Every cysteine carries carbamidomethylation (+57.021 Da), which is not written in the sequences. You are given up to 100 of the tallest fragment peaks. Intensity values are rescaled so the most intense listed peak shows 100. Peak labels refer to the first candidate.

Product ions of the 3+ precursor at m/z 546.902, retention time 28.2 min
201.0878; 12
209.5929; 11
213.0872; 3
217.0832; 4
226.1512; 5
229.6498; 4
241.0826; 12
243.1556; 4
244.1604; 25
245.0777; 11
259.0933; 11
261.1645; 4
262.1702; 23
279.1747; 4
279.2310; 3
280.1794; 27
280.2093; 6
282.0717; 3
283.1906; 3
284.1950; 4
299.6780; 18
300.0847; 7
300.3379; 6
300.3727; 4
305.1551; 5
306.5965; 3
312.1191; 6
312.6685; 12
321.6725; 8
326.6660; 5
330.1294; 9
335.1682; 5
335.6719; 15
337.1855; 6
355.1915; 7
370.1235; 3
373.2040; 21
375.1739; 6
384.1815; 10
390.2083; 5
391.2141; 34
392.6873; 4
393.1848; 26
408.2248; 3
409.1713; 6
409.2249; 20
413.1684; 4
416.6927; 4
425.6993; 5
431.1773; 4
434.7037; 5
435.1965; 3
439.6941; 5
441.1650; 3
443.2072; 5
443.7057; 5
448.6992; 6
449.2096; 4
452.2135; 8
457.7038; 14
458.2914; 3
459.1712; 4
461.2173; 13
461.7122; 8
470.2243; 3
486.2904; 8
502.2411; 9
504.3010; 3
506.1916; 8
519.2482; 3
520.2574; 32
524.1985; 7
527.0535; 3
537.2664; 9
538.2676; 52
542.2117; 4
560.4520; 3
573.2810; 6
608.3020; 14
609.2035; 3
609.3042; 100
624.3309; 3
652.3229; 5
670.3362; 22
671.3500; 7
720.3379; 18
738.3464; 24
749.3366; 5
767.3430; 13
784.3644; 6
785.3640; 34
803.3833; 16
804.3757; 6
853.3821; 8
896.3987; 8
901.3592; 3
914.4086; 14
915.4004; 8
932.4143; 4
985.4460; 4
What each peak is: {"y2": 280.1794, "y3": 409.2249, "y4": 538.2676, "y5": 609.3042, "y5^2+": 305.1551, "y6": 738.3464, "y7": 853.3821, "b2": 262.1702, "b3": 391.2141, "b4": 504.3010, "b7": 901.3592, "y4-H2O": 520.2574, "y6-H2O": 720.3379, "b2-H2O": 244.1604, "b3-H2O": 373.2040, "b4-H2O": 486.2904, "b7-H3PO4": 803.3833, "b8-H3PO4": 932.4143, "b9-H2O^2+": 542.2117, "internal EA": 201.0878, "internal DE-CO": 217.0832, "internal EE-H2O": 241.0826, "internal DE": 245.0777, "internal EE": 259.0933, "internal EAE-H2O": 312.1191, "internal EAE": 330.1294, "internal EAEE": 459.1712}
Putative peptide: EK[Label:2H(4)]EIS[Phospho]DDEAEEEK[Label:2H(4)]
Match confidence: almost certain
Monoisotopic mass: 1637.6797 Da
Bond coverage: 9 of 12
Protein: Heat shock protein HSP 90-beta (HSP90AB1, P08238)
Location: 222-234
Residues the ladder does not order: E1-K2, S5-D6, E12-K13

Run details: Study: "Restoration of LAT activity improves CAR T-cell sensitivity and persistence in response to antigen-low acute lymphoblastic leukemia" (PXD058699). The sample comes from Homo sapiens. Recorded for this sample: strain: Jurkat (CD22BBz CAR clone) co-incubated with NALM6; material: cells; time: 15 min co-incubation; extract: phosphopeptides (TiO2 and Fe-NTA enrichment); fraction: high pH fraction 11. Proteins were subjected to digestion with trypsin. The fragmentation method was HCD, and the measurements were made on Q Exactive HF-X.